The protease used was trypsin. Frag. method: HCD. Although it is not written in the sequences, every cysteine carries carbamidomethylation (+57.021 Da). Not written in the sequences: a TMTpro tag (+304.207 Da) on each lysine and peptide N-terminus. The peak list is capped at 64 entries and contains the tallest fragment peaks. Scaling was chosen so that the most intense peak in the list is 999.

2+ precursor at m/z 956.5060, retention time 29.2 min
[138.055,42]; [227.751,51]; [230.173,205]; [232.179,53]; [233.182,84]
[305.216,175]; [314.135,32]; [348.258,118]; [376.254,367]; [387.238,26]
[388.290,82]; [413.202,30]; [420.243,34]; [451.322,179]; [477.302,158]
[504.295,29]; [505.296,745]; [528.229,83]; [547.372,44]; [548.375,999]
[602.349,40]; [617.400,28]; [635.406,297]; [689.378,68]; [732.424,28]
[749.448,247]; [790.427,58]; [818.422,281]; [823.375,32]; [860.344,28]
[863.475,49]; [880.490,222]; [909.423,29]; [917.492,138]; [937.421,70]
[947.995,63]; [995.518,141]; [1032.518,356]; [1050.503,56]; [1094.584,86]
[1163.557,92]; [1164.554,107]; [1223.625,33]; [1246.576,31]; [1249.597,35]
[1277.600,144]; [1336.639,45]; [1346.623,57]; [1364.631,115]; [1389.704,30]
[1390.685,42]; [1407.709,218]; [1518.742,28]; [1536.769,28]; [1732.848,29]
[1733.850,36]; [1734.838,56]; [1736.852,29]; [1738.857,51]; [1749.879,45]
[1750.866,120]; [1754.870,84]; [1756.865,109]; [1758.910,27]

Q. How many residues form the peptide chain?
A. Its length is 12 residues.

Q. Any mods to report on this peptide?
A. No modifications to list.

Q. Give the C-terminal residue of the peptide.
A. K = lysine.

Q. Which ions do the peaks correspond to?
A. intact tag = 305.216 | internal EPS = 314.135 | a1 = 348.258 | b1 = 376.254 | internal PSEV = 413.202 | y1 = 451.322 | a2 = 477.302 | b2 = 505.296 | internal PSEVD = 528.229 | y2 = 548.375 | b3 = 602.349 | y3-H2O = 617.400 | y3 = 635.406 | b4 = 689.378 | y4-NH3 = 732.424 | y4 = 749.448 | a5 = 790.427 | b5 = 818.422 | y5 = 880.490 | b6 = 917.492 | precursor-NH3^2 = 947.995 | y6 = 995.518 | b7 = 1032.518 | y7 = 1094.584 | b8 = 1163.557 | b8 isotope = 1164.554 | y8 = 1223.625 | b9 = 1277.600 | a10 = 1336.639 | b10-H2O = 1346.623 | b10 = 1364.631 | y10-H2O = 1389.704 | y10-NH3 = 1390.685 | y10 = 1407.709 | y11-H2O = 1518.742 | y11 = 1536.769

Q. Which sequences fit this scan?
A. AEPSEVDMNSPK
Estimated probability: 99%